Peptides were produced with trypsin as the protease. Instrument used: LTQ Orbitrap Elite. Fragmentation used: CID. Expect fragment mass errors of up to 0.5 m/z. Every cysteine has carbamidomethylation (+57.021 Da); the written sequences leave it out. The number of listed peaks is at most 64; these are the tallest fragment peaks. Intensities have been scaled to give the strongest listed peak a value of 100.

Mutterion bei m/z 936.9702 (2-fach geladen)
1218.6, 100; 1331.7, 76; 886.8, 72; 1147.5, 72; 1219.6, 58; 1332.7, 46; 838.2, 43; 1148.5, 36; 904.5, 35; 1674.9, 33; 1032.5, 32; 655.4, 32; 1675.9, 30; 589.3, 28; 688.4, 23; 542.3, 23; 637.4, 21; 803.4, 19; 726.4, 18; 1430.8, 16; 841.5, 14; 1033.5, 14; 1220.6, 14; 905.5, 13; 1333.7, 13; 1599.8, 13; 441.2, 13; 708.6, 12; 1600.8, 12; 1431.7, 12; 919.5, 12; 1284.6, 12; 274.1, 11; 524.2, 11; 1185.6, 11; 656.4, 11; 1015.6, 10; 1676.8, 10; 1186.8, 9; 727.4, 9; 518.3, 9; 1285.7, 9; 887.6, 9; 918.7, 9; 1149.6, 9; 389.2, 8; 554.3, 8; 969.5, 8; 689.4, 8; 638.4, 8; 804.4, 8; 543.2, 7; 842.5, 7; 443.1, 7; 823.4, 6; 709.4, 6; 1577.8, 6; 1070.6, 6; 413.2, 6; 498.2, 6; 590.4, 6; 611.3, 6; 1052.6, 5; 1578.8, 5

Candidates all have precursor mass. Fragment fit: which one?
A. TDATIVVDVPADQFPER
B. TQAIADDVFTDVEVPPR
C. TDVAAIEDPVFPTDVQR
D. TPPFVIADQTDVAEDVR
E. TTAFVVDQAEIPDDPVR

Selected: D, TPPFVIADQTDVAEDVR. Matched b and y ion counts: 2 for A, 2 for B, 2 for C, 26 for D and 4 for E.

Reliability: firm
Peak labels: {"y2": 274.1, "y3": 389.2, "b4": 443.1, "y4": 518.3, "b5-H2O": 524.2, "b5": 542.3, "b5 isotope": 543.2, "y5": 589.3, "y5 isotope": 590.4, "b6-H2O": 637.4, "b6": 655.4, "b6 isotope": 656.4, "y6": 688.4, "y6 isotope": 689.4, "b7-H2O": 708.6, "b7": 726.4, "b7 isotope": 727.4, "y7": 803.4, "y7 isotope": 804.4, "b8-H2O": 823.4, "y15++": 838.2, "b8": 841.5, "b8 isotope": 842.5, "y16++": 886.8, "y8": 904.5, "y8 isotope": 905.5, "b9": 969.5, "y9": 1032.5, "y9 isotope": 1033.5, "b10-H2O": 1052.6, "b10": 1070.6, "y10": 1147.5, "y10 isotope": 1148.5, "b11": 1185.6, "b11 isotope": 1186.8, "y11": 1218.6, "y11 isotope": 1219.6, "b12": 1284.6, "b12 isotope": 1285.7, "y12": 1331.7, "y12 isotope": 1332.7, "y13": 1430.8, "y13 isotope": 1431.7, "y14": 1577.8, "y14 isotope": 1578.8, "b15": 1599.8, "b15 isotope": 1600.8, "y15": 1674.9, "y15 isotope": 1675.9}